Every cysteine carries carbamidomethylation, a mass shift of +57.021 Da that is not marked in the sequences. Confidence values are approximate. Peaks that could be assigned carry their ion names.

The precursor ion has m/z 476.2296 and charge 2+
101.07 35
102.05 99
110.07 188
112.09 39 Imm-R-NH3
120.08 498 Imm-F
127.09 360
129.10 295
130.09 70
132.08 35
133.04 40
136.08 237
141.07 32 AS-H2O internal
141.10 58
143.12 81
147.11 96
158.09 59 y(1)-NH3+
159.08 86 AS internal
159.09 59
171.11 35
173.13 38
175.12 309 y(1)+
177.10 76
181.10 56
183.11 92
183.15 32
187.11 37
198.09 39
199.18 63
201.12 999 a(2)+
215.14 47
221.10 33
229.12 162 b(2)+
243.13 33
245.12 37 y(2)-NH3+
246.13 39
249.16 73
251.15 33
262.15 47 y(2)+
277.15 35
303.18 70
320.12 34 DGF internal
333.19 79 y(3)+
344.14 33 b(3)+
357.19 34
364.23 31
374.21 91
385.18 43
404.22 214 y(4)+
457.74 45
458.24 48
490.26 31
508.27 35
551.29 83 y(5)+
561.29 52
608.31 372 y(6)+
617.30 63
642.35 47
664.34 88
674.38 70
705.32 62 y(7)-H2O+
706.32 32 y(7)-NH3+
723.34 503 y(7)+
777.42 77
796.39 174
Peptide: DLDGFAASR (0.99)
Mods: none | Formula: C40H62N12O15 | Theoretical neutral mass: 950.4458 Da | Mass error: -1.2 ppm | Share of listed intensity explained: 52% | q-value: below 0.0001 | Neutral mass: 950.445 Da

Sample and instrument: In terms of species, the sample is from Phaeodactylum tricornutum. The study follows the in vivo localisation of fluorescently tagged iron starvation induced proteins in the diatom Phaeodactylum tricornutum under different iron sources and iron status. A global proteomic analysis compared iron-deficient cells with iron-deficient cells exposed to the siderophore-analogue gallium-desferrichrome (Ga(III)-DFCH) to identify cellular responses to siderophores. Conditions of this sample: material: cells. Digested with trypsin. Measured on Q Exactive Plus.